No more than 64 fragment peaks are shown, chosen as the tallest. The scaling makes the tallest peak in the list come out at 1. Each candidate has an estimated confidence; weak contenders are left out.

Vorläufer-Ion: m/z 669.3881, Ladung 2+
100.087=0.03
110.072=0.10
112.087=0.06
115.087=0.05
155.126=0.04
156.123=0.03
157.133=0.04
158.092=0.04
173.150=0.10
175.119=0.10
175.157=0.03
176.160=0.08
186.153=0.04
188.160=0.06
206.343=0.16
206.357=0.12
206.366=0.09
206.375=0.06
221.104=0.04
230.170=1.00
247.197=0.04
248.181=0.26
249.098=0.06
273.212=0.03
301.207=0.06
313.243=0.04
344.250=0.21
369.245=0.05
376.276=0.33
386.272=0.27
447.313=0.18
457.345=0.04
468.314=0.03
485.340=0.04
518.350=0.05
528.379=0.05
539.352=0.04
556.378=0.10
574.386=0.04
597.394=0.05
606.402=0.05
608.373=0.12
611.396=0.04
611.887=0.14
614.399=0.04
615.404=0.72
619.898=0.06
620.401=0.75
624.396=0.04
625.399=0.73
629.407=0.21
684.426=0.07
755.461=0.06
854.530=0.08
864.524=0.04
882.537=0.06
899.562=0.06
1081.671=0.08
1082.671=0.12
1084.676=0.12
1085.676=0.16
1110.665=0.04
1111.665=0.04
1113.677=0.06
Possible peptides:
1. (tmt)-RVAS(ph)PAAK(tmt), 99%
Molecular formula: C50[13C]8H103N14[15N]2O17P
Calculated monoisotopic mass: 1336.7634 Da
Mass error: -1.3 ppm
Matched intensity: 58%
Bonds covered: 7 of 7
Source protein: Intersectin-1 (ITSN1, Q15811)
Neutral mass: 1336.762 Da
Peak identities: 112.087 imm R-NH3, 230.170 whole tag, 376.276 y1, 386.272 b1, 447.313 y2, 457.345 a2, 468.314 b2-NH3, 485.340 b2, 518.350 y3, 528.379 a3, 539.352 b3-NH3, 556.378 b3, 597.394 y4-H2O, 615.404 y4, 620.401 precursor-H3PO4²⁺, 625.399 b4-H3PO4, 684.426 y5-H3PO4, 755.461 y6-H3PO4, 854.530 y7-H3PO4, 864.524 b7-H3PO4

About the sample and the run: The sample material stems from Homo sapiens. Sample conditions: strain: MCF-7; material: cells; mixed conditions: estrogen; estrogen plus rapamycin. Mass spectrometer used: Q Exactive.